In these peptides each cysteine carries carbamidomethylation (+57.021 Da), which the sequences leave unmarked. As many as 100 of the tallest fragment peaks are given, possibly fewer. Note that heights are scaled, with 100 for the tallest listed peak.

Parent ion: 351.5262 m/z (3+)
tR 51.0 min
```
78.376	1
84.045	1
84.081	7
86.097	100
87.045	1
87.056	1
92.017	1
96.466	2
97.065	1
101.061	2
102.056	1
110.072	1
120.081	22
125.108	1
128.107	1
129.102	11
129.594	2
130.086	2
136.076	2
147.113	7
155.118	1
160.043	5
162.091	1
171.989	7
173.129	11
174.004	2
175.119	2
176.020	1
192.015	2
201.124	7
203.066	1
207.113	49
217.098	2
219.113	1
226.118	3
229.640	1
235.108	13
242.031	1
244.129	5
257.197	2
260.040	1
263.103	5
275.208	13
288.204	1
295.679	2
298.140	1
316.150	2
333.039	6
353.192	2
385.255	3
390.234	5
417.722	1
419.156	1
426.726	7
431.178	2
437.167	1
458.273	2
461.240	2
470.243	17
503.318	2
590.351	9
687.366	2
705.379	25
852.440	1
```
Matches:
- LSFDSIDKK (confidence 99%)
Mods: none
Elemental formula: C47H77N11O16
Monoisotopic mass: 1051.5550 Da
Error: +1.7 ppm
Explained intensity: 85%
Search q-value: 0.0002
Observed mass: 1051.557 Da
Residues the ladder does not order: none
Ions assigned: 84.081 [imm. K-NH3] | 86.097 [imm. L/I] | 120.081 [imm. F] | 129.102 [y1-H2O] | 129.594 [y2-NH3 2+] | 130.086 [y1-NH3] | 147.113 [y1] | 173.129 [a2] | 201.124 [b2] | 203.066 [int DS] | 207.113 [int SF-CO] | 217.098 [int SF-H2O] | 235.108 [int SF] | 244.129 [int DK] | 257.197 [y2-H2O] | 263.103 [int FD] | 275.208 [y2] | 295.679 [y5 2+] | 298.140 [int DSI-H2O] | 316.150 [int DSI] | 353.192 [y6 2+] | 390.234 [y3] | 417.722 [y7-H2O 2+] | 426.726 [y7 2+] | 431.178 [int DSID] | 437.167 [int SFDS] | 461.240 [y8-H2O 2+] | 470.243 [y8 2+] | 503.318 [y4] | 590.351 [y5] | 687.366 [y6-H2O] | 705.379 [y6] | 852.440 [y7]

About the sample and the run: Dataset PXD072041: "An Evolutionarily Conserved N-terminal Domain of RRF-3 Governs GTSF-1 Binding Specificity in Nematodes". Organisms in this study: Caenorhabditis briggsae and Pristionchus pacificus. Sample conditions: material: whole animals (gravid adults); genotype: wild type; treatment: IgG control (rabbit IgG); time: adult; extract: immunoprecipitation. Peptides were produced with trypsin as the protease. Fragmentation was carried out by HCD, with Q Exactive Plus as the instrument.